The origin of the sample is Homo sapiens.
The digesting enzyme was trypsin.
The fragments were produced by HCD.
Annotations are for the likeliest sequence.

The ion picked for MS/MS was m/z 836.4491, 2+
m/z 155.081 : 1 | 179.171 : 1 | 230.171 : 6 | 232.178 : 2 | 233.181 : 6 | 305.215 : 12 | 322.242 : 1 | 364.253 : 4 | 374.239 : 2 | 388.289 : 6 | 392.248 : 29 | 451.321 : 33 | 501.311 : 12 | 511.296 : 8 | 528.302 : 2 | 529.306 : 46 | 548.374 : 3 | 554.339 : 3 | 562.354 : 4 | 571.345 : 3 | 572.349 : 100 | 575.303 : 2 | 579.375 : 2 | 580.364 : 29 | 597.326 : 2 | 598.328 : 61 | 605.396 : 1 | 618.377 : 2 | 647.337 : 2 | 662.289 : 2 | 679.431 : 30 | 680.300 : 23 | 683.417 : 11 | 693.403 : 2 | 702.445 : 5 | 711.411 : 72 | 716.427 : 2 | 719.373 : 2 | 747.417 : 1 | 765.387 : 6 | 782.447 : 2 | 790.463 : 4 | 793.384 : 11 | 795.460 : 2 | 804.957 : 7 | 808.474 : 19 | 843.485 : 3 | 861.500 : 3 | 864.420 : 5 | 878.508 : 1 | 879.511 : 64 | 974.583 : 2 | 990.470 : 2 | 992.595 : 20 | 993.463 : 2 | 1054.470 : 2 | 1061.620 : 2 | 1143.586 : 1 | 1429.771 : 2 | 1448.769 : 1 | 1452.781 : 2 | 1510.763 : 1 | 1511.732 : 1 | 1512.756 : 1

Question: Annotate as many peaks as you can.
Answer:
mz,ion
451.321,y1 +K[+304.2071]
580.364,y2 +E
679.431,y3 +V
808.474,y4 +E
879.511,y5 +A
992.595,y6 +I
1143.586,y7 +C[+47.9847]
392.248,b1 +[+304.2071]-S
529.306,b2 +H
680.300,b3 +C[+47.9847]
793.384,b4 +I
864.420,b5 +A
993.463,b6 +E
562.354,y2-H2O
790.463,y4-H2O
861.500,y5-H2O
974.583,y6-H2O
511.296,b2-H2O
662.289,b3-H2O
364.253,a1
501.311,a2
765.387,a4
305.215,intact tag

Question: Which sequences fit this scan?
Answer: [+304.2071]-SHC[+47.9847]IAEVEK[+304.2071], 90%

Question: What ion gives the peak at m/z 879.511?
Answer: The ion at m/z 879.511 is y5, corresponding to the last 5 residues (AEVEK), charge 1+.

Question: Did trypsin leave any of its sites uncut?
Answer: Zero missed sites.

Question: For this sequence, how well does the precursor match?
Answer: A theoretical m/z of 836.4470 puts the error at +2.5 ppm.

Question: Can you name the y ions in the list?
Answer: y1, y2, y3, y4, y5, y6 and y7.